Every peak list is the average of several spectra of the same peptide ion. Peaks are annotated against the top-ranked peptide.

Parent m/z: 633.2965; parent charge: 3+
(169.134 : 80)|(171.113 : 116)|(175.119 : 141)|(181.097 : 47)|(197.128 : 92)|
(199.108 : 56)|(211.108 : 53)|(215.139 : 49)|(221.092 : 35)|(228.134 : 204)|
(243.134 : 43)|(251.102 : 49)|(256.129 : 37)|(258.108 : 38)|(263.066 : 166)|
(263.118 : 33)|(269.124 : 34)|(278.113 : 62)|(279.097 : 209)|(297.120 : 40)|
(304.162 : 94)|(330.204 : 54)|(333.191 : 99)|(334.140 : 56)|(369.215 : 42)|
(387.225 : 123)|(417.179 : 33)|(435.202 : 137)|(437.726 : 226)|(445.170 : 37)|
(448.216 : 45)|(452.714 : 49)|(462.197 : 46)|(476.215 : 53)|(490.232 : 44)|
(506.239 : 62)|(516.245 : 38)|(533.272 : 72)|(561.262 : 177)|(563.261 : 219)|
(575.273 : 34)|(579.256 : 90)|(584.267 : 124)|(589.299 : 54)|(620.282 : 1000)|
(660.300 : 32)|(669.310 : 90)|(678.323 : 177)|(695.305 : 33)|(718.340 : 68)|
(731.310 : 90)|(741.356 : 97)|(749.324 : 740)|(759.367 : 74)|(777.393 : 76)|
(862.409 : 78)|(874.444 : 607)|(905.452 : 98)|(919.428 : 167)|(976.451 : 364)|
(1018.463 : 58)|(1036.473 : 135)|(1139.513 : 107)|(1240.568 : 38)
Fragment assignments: 171.11 = internal GL; 175.12 = y1; 181.10 = internal PT-H2O; 199.11 = internal PT; 211.11 = b2-NH3; 215.14 = internal LE-CO; 221.09 = internal YG; 228.13 = b2; 243.13 = internal LE; 258.11 = internal QE; 278.11 = internal YGG; 304.16 = y2; 334.14 = internal EGF; 435.20 = y3; 462.20 = internal QEGF; 476.22 = internal PTYGG; 506.24 = y4; 533.27 = a5; 561.26 = b5; 563.26 = y5; 589.30 = internal PTYGGL; 620.28 = y6; 660.30 = y13-H2O^2; 669.31 = y13^2; 731.31 = y7-H2O; 741.36 = b7-H2O; 749.32 = y7; 759.37 = b7; 862.41 = y8; 919.43 = y9; 976.45 = y10; 1018.46 = b10-H2O; 1036.47 = b10; 1139.51 = y11; 1240.57 = y12
Top candidate: VQEGFPTYGGLEGGAMER - firm
Mods: none
Chemical formula: C82H124N22O28S
Share of listed intensity explained: 63%
Bond coverage: 14 of 17
Protein match: Tryptophanase (tnaA, P0A853)
Protein positions: 300-317
Organism: Escherichia coli
Stretches of unproven order: V1-Q2, E3-F5

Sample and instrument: The biological source of the sample is Escherichia coli. Spectra were acquired by HCD fragmentation.